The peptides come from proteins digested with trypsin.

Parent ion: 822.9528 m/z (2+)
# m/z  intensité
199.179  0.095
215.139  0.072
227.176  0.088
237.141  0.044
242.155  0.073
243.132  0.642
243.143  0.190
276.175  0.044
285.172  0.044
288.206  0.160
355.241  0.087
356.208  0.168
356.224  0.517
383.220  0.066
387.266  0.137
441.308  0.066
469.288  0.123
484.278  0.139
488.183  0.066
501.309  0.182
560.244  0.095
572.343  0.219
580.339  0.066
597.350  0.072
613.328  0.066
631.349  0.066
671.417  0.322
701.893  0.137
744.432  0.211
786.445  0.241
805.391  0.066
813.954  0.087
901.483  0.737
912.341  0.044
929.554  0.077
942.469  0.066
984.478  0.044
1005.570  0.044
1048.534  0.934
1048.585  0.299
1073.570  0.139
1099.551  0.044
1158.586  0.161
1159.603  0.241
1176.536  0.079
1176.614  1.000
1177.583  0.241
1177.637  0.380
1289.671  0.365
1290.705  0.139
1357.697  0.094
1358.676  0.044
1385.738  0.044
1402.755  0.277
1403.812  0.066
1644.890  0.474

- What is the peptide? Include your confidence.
  IELIQFDDVANVLR (prob. 0.99)

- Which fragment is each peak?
  m/z 199.179: internal-LI-CO
m/z 215.139: a2
m/z 227.176: internal-LI
m/z 243.132: b2
m/z 288.206: y2
m/z 356.224: b3
m/z 387.266: y3
m/z 484.278: internal-ELIQ
m/z 501.309: y4
m/z 572.343: y5
m/z 580.339: b5-NH3
m/z 597.350: b5
m/z 671.417: y6
m/z 701.893: y12 2+
m/z 744.432: b6
m/z 786.445: y7
m/z 813.954: precursor-H2O 2+
m/z 901.483: y8
m/z 1048.534: y9
m/z 1073.570: b9
m/z 1158.586: y10-H2O
m/z 1176.614: y10
m/z 1289.671: y11
m/z 1357.697: b12
m/z 1385.738: y12-NH3
m/z 1402.755: y12
m/z 1644.890: precursor

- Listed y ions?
  y2, y3, y4, y5, y6, y7, y8, y9, y10, y11 and y12.